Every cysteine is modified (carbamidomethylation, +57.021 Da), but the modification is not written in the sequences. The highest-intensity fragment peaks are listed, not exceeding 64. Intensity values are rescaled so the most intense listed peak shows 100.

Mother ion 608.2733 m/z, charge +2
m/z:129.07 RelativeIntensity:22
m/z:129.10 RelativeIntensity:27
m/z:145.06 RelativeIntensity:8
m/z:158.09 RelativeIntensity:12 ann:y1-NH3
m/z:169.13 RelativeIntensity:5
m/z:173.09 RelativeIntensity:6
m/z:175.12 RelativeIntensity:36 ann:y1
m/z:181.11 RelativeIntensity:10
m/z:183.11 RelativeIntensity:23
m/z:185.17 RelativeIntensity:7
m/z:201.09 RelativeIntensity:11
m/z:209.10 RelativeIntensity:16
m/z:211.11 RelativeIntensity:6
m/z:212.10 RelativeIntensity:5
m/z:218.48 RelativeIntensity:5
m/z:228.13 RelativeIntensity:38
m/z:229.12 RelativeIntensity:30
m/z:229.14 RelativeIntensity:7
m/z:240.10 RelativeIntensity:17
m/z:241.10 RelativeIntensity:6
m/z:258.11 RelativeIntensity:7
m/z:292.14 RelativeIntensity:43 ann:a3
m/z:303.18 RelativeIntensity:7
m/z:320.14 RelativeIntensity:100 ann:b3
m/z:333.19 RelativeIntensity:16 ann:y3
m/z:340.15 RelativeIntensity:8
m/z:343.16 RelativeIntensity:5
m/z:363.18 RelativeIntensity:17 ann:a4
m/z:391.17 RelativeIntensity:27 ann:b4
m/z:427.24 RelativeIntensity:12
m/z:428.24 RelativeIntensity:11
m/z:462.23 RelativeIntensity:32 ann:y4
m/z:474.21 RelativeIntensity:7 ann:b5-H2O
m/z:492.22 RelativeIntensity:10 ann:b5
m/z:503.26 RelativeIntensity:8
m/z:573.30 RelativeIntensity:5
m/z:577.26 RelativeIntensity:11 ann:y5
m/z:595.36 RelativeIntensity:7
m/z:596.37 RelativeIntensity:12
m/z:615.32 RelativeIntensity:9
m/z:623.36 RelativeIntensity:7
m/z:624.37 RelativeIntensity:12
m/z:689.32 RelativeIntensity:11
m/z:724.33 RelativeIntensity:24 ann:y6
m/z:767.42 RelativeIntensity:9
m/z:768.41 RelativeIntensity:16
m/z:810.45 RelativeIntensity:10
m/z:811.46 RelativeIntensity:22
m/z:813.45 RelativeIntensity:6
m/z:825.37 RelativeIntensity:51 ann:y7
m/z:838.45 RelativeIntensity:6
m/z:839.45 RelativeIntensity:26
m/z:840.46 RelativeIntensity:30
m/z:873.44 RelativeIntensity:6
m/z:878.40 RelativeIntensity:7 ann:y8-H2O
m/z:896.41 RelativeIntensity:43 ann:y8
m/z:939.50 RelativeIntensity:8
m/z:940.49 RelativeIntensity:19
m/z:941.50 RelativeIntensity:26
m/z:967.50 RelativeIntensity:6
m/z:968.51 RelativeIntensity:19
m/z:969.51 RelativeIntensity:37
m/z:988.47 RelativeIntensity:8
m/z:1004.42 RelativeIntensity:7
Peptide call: [Gln->pyro-Glu]-QAHATFDESAR
ID confidence: 99%
Next best: none close
PTMs: cyclisation to pyroglutamate on the N-terminus
Calculated monoisotopic mass: 1214.5316 Da
Protein: MICOS complex subunit mic60 (mic60, Q4WP49)
Location: 326-336
Protein's organism: Aspergillus fumigatus
Precursor neutral mass: 1214.532 Da

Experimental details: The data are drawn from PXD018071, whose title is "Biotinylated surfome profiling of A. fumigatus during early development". Organism(s): Aspergillus fumigatus CEA10. Surface proteins of Aspergillus fumigatus were labelled with Sulfo-NHS-LC-Biotin at several developmental stages (dormant conidia, swollen conidia, germlings, hyphae). Biotinylated samples were compared with non-biotinylated controls, and PBS and SDS extracts were analysed separately. The sample: strain: CEA10; extract: SDS buffer extract. For digestion, trypsin was used. Acquisition was done on Q Exactive HF.